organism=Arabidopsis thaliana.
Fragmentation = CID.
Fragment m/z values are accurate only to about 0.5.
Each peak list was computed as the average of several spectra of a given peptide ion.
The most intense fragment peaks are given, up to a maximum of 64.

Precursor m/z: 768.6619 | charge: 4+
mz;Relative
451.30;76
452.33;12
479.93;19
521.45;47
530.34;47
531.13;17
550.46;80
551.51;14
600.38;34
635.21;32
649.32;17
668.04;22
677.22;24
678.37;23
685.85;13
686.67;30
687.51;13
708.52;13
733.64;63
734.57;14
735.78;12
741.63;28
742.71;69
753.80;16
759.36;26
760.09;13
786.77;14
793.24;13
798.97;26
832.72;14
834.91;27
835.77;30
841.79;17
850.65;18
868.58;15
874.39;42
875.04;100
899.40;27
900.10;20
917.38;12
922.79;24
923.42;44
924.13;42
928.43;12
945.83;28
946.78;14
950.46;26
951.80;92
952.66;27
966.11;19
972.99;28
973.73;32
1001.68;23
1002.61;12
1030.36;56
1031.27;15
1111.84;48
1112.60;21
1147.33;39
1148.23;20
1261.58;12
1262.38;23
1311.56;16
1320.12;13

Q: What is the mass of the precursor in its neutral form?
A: 3070.618 Da, from (m/z − 1.00728) × 4.

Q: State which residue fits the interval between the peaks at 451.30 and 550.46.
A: That is a gap of 99.16, so it matches valine (V) (residue mass 99.07).

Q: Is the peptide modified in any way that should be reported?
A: Yes, the following: an iTRAQ 8-plex tag on the N-terminus and an iTRAQ 8-plex tag on K23.

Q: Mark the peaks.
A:
  451.30 y1 +K(+304.21)
  550.46 y2 +V
  850.65 y5 +ATQ
  479.93 b6++
  530.34 b7++ +T
  635.21 b9++ +PL
  685.85 b10++ +T
  742.71 b11++ +L
  834.91 b13++ +GQ
  899.40 b14++ +E
  972.99 b15++ +F
  1001.68 b16++ +G
  1030.36 b17++ +G
  1111.84 b18++ +Y
  1147.33 b19++ +A
  1261.58 b21++ +TQ
  1311.56 b22++ +V
  733.64 b11-H2O++
  452.33 y1 isotope
  551.51 y2 isotope

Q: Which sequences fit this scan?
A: (+304.21)-THTQDATPLTLGQEFGGYATQVK(+304.21)
Confidence: 99%

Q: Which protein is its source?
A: Fumarate hydratase 1, mitochondrial (FUM1, P93033), residues 215 to 237.